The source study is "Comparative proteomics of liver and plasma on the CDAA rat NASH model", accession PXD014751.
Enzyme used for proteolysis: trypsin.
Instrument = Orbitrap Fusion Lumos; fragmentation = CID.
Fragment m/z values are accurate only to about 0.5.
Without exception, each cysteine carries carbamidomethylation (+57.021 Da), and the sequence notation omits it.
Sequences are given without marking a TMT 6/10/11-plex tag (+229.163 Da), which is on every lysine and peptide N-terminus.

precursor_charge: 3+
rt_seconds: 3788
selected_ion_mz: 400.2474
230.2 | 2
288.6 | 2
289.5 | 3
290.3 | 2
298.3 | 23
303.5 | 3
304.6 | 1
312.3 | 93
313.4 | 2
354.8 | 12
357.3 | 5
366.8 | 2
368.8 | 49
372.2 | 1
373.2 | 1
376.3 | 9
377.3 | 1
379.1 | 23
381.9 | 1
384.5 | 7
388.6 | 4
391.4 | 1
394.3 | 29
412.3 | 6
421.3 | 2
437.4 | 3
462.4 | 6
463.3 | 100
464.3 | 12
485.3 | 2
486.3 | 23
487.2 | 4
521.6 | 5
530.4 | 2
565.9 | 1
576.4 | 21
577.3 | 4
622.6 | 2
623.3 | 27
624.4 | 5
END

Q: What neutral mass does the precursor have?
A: 1197.720 Da, i.e. (m/z − 1.00728) × 3.

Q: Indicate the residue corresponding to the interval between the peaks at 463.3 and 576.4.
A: The spacing of 113.1 matches leucine or isoleucine (L/I), whose residue mass is 113.1.

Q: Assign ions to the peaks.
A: 376.3 is y1 +K, 463.3 is y2 +S, 576.4 is y3 +I, 357.3 is y4(2+) +H, 421.3 is y5(2+) +Q, 486.3 is b3 +AGQ, 623.3 is b4 +H, 312.3 is b4(2+), 368.8 is b5(2+) +I, 394.3 is precursor-H2O(3+), 377.3 is y1 M+1, 464.3 is y2 M+1, 487.2 is b3 M+1, 577.3 is y3 M+1, 624.4 is b4 M+1

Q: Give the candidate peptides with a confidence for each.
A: AGQHISK (prob. 99%)

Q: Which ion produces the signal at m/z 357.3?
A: At m/z 357.3: y4(2+), corresponding to the last 4 residues (HISK), charge 2+.

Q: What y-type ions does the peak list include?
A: y1, y2, y3, y4 and y5.